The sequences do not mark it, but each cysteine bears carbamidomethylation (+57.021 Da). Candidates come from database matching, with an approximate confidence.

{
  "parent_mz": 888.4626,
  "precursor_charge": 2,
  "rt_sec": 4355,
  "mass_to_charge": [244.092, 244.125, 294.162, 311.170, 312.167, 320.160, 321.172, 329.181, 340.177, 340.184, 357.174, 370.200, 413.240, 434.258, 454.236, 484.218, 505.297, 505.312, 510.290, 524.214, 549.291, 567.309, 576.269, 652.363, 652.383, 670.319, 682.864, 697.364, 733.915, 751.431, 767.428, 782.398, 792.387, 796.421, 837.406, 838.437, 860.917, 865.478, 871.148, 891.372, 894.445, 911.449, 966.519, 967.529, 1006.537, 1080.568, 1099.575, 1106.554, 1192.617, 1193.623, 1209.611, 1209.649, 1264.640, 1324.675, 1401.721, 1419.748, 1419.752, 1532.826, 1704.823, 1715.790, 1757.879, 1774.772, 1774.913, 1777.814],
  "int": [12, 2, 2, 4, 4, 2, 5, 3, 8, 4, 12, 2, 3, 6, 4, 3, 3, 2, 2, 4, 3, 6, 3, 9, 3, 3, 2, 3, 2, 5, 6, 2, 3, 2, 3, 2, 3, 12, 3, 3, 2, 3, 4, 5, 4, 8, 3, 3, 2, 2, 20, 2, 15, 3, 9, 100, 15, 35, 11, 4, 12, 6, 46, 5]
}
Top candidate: ENLPIENTNVFALSSK
Certainty: 99%
Close rivals: none found
Modified residues: none
Source protein: Kelch motif-containing protein (SAMN05444388_11333, A0A1M5U778)
Location: 30-45
Protein's organism: Flavobacterium johnsoniae
Order not shown by the fragments: E1-N2, S14-K16
Annotated peaks: 244.092 = b2+; 321.172 = y3+; 329.181 = a3+; 340.184 = int. PIE; 357.174 = b3+; 434.258 = y4+; 454.236 = b4+; 505.297 = y5+; 567.309 = b5+; 652.363 = y6+; 751.431 = y7+; 792.387 = b7-H2O+; 865.478 = y8+; 911.449 = b8+; 966.519 = y9+; 967.529 = y9+ isotope; 1080.568 = y10+; 1106.554 = b10-H2O+; 1209.611 = y11+; 1324.675 = b12-H2O+; 1401.721 = y13-H2O+; 1419.748 = y13+; 1532.826 = y14+

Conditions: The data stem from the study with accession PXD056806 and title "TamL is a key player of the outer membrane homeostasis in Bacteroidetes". Source species: Flavobacterium johnsoniae. The study asks what the TamA-like lipoprotein TamL does in the Bacteroidota Flavobacterium johnsoniae, using an IPTG-controlled TamL depletion strain. Cells were grown with IPTG (TamL expressed) or without it (TamL depleted), and outer membrane fractions and outer membrane vesicles were compared by label-free proteomics, with lipidomics and pull-downs as further analyses. Sample details: medium: CYE medium. Digestion: trypsin. Recorded on timsTOF Pro.